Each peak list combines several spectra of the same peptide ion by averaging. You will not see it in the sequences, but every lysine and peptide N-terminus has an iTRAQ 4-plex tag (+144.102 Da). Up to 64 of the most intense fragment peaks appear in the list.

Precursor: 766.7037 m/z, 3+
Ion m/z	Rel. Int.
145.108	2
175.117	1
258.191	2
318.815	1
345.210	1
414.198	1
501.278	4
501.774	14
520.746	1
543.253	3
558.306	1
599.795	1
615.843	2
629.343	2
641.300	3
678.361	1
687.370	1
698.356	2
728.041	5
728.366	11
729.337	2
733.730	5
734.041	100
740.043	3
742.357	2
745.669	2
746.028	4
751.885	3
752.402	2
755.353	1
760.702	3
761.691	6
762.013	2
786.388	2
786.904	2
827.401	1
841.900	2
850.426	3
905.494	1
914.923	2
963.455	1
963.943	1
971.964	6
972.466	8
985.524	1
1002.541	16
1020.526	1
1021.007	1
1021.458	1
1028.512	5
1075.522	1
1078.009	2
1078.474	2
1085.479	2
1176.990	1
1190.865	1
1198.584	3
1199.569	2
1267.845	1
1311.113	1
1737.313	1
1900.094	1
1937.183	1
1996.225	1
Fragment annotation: 175.117 is y1 +R, 345.210 is y4²⁺ +QNK, 905.494 is y6 +SE, 1002.541 is y7 +P, 501.774 is y7²⁺, 558.306 is y8²⁺ +L, 687.370 is y11²⁺ +GSN, 751.885 is y12²⁺ +E, 963.943 is y15²⁺ +EQS[+79.9663], 258.191 is b1 +I, 501.278 is b3 +NE, 629.343 is b4 +Q, 985.524 is y7-NH3, 678.361 is y11-H2O²⁺, 786.388 is y13-H3PO4²⁺, 850.426 is y14-H3PO4²⁺, 914.923 is y15-H3PO4²⁺, 971.964 is y16-H3PO4²⁺, 698.356 is b5-H3PO4, 827.401 is b6-H3PO4, 1085.479 is b9-H3PO4, 1198.584 is b10-H3PO4, 734.041 is parent-H3PO4³⁺, 760.702 is parent-H2O³⁺, 145.108 is whole tag, 972.466 is y16-H3PO4²⁺ M+1, 1199.569 is b10-H3PO4 M+1
Sequence: INEQS[+79.9663]EGSNLPSEQNKR (0.90); or INEQSEGS[+79.9663]NLPSEQNKR (0.05)
The peaks do not settle the modification site.
Modifications: phosphorylation on S5
Share of listed intensity explained: 69%
Backbone bonds with an ion: 11 of 16
Residues the ladder does not order: G7-N9, S12-E13, Q14-K16

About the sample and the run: The sample comes from Plasmodium falciparum. Fragmented by HCD.